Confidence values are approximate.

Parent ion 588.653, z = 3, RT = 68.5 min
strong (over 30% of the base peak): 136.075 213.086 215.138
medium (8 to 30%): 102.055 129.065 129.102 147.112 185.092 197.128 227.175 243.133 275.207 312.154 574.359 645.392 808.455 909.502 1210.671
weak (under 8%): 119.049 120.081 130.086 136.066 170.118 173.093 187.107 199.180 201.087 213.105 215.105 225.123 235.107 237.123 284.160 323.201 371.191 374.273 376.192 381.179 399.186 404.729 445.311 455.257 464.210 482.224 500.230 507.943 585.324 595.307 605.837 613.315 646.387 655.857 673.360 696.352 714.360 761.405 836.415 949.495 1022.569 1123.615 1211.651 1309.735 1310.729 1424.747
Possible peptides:
  EIPDVSTLTYAEAVKK (very high)
PTMs: none; Molecular formula: C79H130N18O27; Monoisotopic mass: 1762.9353 Da; Backbone bonds with an ion: 14 of 15; Neutral mass: 1762.937 Da; Order taken from the database: E1-I2
Assignments: {"a1": 102.06, "y1-H2O": 129.10, "y1-NH3": 130.09, "Imm-Y": 136.08, "y1": 147.11, "int. AE-CO": 173.09, "int. PD-CO": 185.09, "int. VS": 187.11, "int. AE": 201.09, "int. PD": 213.09, "a2": 215.14, "b2-H2O": 225.12, "int. YA": 235.11, "b2": 243.13, "y2": 275.21, "int. PDV": 312.15, "y6^2+": 323.20, "int. AEAV": 371.19, "y3": 374.27, "int. PDVS": 399.19, "y7^2+": 404.73, "y4": 445.31, "y8^2+": 455.26, "int. PDVST": 500.23, "y14^3+": 507.94, "y5": 574.36, "y11^2+": 605.84, "int. PDVSTL": 613.32, "y6": 645.39, "y14^2+": 761.41, "y7": 808.46, "y8": 909.50, "y9": 1022.57, "y10": 1123.62, "y11": 1210.67, "y12": 1309.74, "y12 M+1": 1310.73, "y13": 1424.75}

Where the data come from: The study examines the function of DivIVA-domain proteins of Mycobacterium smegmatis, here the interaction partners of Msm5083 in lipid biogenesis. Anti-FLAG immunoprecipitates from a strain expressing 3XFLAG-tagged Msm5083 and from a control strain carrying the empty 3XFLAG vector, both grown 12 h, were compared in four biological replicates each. Sample conditions: organism: Mycobacterium smegmatis; material: cell lysate immunoprecipitate; treatment: anti-FLAG pull-down; time: 12 h growth. The digestion used trypsin. Peptides were fragmented with HCD and the spectra were recorded on orbitrap.